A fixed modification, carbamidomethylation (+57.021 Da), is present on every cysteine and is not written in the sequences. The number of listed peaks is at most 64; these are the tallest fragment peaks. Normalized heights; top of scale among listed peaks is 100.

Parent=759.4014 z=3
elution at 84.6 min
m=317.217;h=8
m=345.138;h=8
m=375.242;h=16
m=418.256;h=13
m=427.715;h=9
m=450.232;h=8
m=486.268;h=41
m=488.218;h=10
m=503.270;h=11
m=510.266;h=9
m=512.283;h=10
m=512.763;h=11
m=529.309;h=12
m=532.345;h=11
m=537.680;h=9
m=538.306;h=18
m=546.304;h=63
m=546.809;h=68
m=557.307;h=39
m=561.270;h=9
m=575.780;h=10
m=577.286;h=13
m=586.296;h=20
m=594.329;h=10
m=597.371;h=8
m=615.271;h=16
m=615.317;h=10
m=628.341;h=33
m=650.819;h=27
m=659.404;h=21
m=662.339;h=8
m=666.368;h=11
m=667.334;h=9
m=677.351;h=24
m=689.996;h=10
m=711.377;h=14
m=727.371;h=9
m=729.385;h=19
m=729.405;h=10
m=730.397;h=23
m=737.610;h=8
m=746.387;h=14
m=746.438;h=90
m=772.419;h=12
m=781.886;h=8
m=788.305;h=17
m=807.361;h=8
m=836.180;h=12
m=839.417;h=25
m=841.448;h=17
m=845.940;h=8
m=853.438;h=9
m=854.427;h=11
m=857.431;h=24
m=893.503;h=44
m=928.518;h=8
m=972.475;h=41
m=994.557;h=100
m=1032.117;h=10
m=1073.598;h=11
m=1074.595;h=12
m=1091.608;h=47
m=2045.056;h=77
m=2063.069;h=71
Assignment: NVPLFQAATENPTFSQLTIGK, very likely, 90%
Modifications: none; Share of listed intensity explained: 57%; Bonds covered: 9 of 20; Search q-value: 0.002; Source protein: Alpha-2-macroglobulin-like (LOC113084447, A0A6P6NNZ7); Measured neutral mass: 2275.182 Da; Residues the ladder does not order: N1-V2, P3-F5, Q6-A8, T9-N11, Q16-T18, I19-K21
Marked peaks: y9 (994.557), y7 (746.438), y19-H2O (2045.056), y19 (2063.069), y10(2+) isotope (546.809), y10(2+) (546.304), y10 (1091.608), y8 (893.503), int PLFQ (486.268), int PLFQA (557.307), int PLFQAA (628.341), y6 (659.404), b8 (841.448), y10-H2O isotope (1074.595), y10-H2O (1073.598), y11-H2O(2+) (594.329), y7-NH3 (729.405), y16(2+) (853.438), int TEN (345.138), y3 (317.217)

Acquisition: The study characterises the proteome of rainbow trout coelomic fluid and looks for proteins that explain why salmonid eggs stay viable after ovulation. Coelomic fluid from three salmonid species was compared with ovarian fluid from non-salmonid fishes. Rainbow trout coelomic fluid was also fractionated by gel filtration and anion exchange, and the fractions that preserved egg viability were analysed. Digestion enzyme: trypsin. Instrument | timsTOF Pro.